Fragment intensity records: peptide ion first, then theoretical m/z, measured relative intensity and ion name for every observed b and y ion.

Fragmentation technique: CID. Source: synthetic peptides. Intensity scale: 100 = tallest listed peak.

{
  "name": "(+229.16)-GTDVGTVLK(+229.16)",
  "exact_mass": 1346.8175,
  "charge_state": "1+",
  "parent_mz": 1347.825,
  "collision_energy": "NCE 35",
  "MZ": [376.276,388.239,489.360,503.266,588.428,602.335,659.356,689.476,746.497,760.404,845.566,859.472,960.593,972.556,1061.640],
  "relInt": [4,1,23,52,10,13,11,9,35,35,100,67,16,93,12],
  "ann": ["y1","b2","y2","b3","y3","b4","b5","y4","y5","b6","y6","b7","y7","b8","y8"]
}

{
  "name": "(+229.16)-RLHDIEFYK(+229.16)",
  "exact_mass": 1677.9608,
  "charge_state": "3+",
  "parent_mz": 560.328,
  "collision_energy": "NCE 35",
  "MZ": [318.711,376.276,386.271,408.229,432.766,464.771,497.288,499.355,522.284,539.339,570.822,590.814,636.414,652.353,686.407,751.441,815.450,864.525,928.534,993.568,1043.561],
  "relInt": [8,100,3,1,7,1,43,2,2,32,8,2,2,4,21,4,11,1,22,2,3],
  "ann": ["b3++","y1","b1","y4++","b5++","y5++","b6++","b2","y6++","y2","b7++","y7++","b3","b8++","y3","b4","y4","b5","y5","b6","y6"]
}

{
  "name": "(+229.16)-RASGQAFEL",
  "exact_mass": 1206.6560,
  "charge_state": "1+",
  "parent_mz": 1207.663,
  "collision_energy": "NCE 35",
  "MZ": [386.271,457.308,544.340,601.362,729.421,800.458,822.399,947.526,1076.569],
  "relInt": [6,3,3,7,8,7,1,16,100],
  "ann": ["b1","b2","b3","b4","b5","b6","y8","b7","b8"]
}

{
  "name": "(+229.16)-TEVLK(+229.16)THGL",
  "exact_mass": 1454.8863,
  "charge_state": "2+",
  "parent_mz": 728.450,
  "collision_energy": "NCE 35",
  "MZ": [326.182,331.218,427.230,460.260,498.824,515.339,559.329,563.345,565.863,634.392,662.903,672.413,784.488,897.572,996.640,1029.671,1125.683,1130.719],
  "relInt": [8,9,7,35,1,33,24,1,21,77,61,100,26,26,27,19,14,12],
  "ann": ["y3","b1","y4","b2","y7++","b5++","b3","y8++","b6++","b7++","b8++","b4","y5","y6","y7","b5","y8","b6"]
}

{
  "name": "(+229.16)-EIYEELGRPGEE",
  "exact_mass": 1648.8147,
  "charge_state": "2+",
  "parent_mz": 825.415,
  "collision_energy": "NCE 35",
  "MZ": [277.103,334.124,359.213,431.177,443.717,472.297,508.238,587.278,589.770,610.330,635.360,644.300,646.312,687.367,757.384,764.403,886.427,893.445,1006.529,1015.469,1063.551,1178.532,1219.652,1291.616],
  "relInt": [1,4,57,43,12,44,1,5,2,100,22,28,8,3,52,41,28,65,18,15,12,28,9,11],
  "ann": ["y2","y3","b1","y4","y8++","b2","y9++","y5","y10++","b8++","b3","y6","y11++","b10++","y7","b4","y8","b5","b6","y9","b7","y10","b8","y11"]
}

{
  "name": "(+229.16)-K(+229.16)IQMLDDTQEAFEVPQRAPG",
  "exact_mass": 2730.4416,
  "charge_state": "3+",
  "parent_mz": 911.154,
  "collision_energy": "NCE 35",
  "MZ": [294.218,313.174,350.760,400.230,414.789,480.309,500.764,528.289,536.851,587.428,594.365,600.804,625.342,651.878,664.833,700.512,702.402,715.357,724.410,766.431,772.871,828.571,830.384,830.953,853.453,866.471,886.926,940.005,952.446,959.611,1000.521,1004.527,1016.476,1054.061,1071.558,1072.695,1102.587,1166.617,1187.722,1200.601,1244.667,1280.186,1302.749,1328.659,1403.797,1429.707,1531.855,1544.734,1659.761,1660.898],
  "relInt": [2,1,2,6,6,5,3,4,14,13,46,4,94,68,5,11,17,5,49,23,13,19,39,77,100,86,41,38,6,8,28,99,6,57,23,16,3,5,11,24,7,13,9,3,3,8,2,4,3,2],
  "ann": ["b1++","y6++","b2++","y4","b3++","b4++","y9++","y5","b5++","b1","b6++","y11++","y6","b7++","y12++","b2","b8++","y13++","y7","b9++","y14++","b3","y15++","b10++","y8","b11++","y16++","b12++","y17++","b4","y9","b13++","y18++","b14++","y10","b5","b15++","b16++","b6","y11","b17++","b18++","b7","y12","b8","y13","b9","y14","y15","b10"]
}

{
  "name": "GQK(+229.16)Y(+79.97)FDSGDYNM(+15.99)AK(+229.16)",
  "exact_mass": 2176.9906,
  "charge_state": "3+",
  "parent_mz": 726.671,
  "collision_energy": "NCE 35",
  "MZ": [272.176,297.678,354.699,376.276,393.691,436.231,447.313,467.225,493.744,522.255,524.739,543.345,565.771,568.255,594.348,596.766,623.285,654.279,696.819,708.391,735.811,786.375,792.832,818.334,866.350,871.455,901.868,933.443,986.481,996.963,1043.503,1048.470,1130.535,1135.502,1192.524,1245.562,1307.551,1470.614,1584.657],
  "relInt": [4,5,8,80,4,12,87,11,6,11,15,10,23,16,53,16,9,64,37,100,17,7,22,5,48,25,36,16,9,3,8,21,8,6,6,4,11,6,2],
  "ann": ["b3++","y3++","y4++","y1","b4++","y5++","y2","b5++","y6++","y7++","b6++","b3","y8++","b7++","y3","b8++","y9++","b9++","y10++","y4","b10++","b4","b11++","y11++","b12++","y5","b13++","b5","y6","y12++","y7","b6","y8","b7","b8","y9","b9","b10","b11"]
}

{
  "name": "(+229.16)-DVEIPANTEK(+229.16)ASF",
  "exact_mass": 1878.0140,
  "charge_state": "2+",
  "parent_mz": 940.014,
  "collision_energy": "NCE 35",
  "MZ": [345.197,444.266,573.308,681.413,686.392,778.440,783.445,810.456,813.959,854.482,857.475,911.504,968.525,1025.547,1069.573,1096.584,1193.636,1198.615,1306.720,1435.763,1534.831],
  "relInt": [18,12,90,12,57,24,3,4,23,4,21,5,3,5,1,4,100,5,14,6,6],
  "ann": ["b1","b2","b3","y4","b4","b10++","b5","y5","b11++","b6","b12++","y6","b7","y7","b8","y8","y9","b9","y10","y11","y12"]
}

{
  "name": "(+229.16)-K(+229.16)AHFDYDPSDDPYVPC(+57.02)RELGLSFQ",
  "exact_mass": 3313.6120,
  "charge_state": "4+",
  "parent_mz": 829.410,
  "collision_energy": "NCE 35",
  "MZ": [294.145,381.177,551.282,583.954,603.800,616.305,653.335,664.366,668.359,670.660,703.682,783.393,875.428,884.425,922.120,941.127,942.593,978.821,1005.486,1007.832,1055.020,1057.620,1206.594],
  "relInt": [1,3,1,1,4,7,1,1,4,9,10,1,9,2,21,8,1,100,6,11,10,15,6],
  "ann": ["y2","y3","y5","b11+++","y10++","b12+++","y11++","y6","b7++","b13+++","b14+++","y13++","b11++","b18+++","b19+++","b20+++","b4","b21+++","b13++","b22+++","b14++","b5","y10"]
}

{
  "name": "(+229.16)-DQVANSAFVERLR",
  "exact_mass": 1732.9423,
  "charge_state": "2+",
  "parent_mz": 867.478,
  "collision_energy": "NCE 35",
  "MZ": [288.203,345.197,444.304,473.256,572.324,573.347,631.354,643.361,672.415,695.383,723.881,757.404,780.423,819.484,844.436,890.521,915.473,977.553,1062.542,1091.596,1161.610,1162.633,1290.653,1389.760,1446.754,1559.838],
  "relInt": [2,7,6,4,4,2,2,4,2,100,2,5,10,2,3,1,3,2,3,1,2,4,6,2,1,3],
  "ann": ["y2","b1","y3","b2","b3","y4","y11++","b4","y5","y12++","b11++","b5","b12++","y6","b6","y7","b7","y8","b8","y9","b9","y10","b10","y12","b11","b12"]
}

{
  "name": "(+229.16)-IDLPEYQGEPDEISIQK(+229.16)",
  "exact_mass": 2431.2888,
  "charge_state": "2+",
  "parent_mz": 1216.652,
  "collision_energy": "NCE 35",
  "MZ": [343.254,376.276,458.281,504.334,571.365,617.418,668.418,672.864,704.450,797.461,817.534,818.425,931.473,946.577,960.524,988.015,1061.604,1088.583,1145.604,1158.657,1274.647,1287.699,1344.721,1371.699,1472.779,1486.726,1615.769,1635.843,1728.853,1764.885,1815.885,1861.938,1928.969,1975.022],
  "relInt": [2,9,86,17,39,9,6,2,29,26,15,3,7,48,18,2,3,32,13,100,74,9,43,1,5,43,17,22,20,2,4,66,12,34],
  "ann": ["b1","y1","b2","y2","b3","y3","b4","y10++","y4","b5","y5","y12++","y14++","y6","b6","y15++","y7","b7","b8","y8","b9","y9","y10","b10","y11","b11","b12","y12","b13","y13","b14","y14","b15","y15"]
}

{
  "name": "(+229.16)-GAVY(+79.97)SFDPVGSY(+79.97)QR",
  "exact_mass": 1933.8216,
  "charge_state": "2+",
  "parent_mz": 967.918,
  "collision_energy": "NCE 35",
  "MZ": [287.192,358.229,457.297,546.207,633.239,690.261,700.327,787.359,789.329,886.382,934.427,1001.409,1049.454,1146.507,1148.477,1235.509,1245.575,1302.597,1478.539,1577.607,1760.717],
  "relInt": [1,3,5,2,2,15,5,2,4,96,7,4,100,1,2,4,11,2,2,2,2],
  "ann": ["b1","b2","b3","y3","y4","y5","b4","b5","y6","y7","b6","y8","b7","b8","y9","y10","b9","b10","y11","y12","b13"]
}

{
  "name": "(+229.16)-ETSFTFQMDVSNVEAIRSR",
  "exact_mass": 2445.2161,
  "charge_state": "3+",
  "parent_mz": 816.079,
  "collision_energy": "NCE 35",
  "MZ": [262.151,301.690,359.213,366.212,415.746,418.252,460.260,472.767,516.283,531.336,547.292,565.817,602.373,623.331,688.851,694.361,731.416,752.880,795.409,826.415,830.484,876.939,942.477,944.527,950.473,993.989,1031.559,1044.513,1070.536,1093.043,1130.628,1136.559,1201.576,1245.655,1316.603,1415.671,1844.857],
  "relInt": [2,8,6,1,2,1,3,3,4,3,7,40,6,5,2,13,8,10,100,2,3,3,11,6,5,4,5,19,11,2,7,14,3,1,19,2,1],
  "ann": ["y2","y5++","b1","y6++","y7++","y3","b2","y8++","y9++","y4","b3","y10++","y5","y11++","y12++","b4","y6","y13++","b5","y14++","y7","y15++","b6","y8","y16++","y17++","y9","y18++","b7","b17++","y10","b18++","b8","y11","b9","b10","b14"]
}

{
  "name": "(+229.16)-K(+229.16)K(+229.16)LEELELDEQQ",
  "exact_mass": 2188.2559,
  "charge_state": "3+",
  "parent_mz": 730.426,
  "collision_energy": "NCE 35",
  "MZ": [275.135,519.205,529.389,593.910,632.289,658.431,714.973,779.495,836.037,893.550,944.686,958.071,1022.101],
  "relInt": [1,4,2,8,2,6,10,41,36,88,2,86,100],
  "ann": ["y2","y4","b3++","b4++","y5","b5++","b6++","b7++","b8++","b9++","b2","b10++","b11++"]
}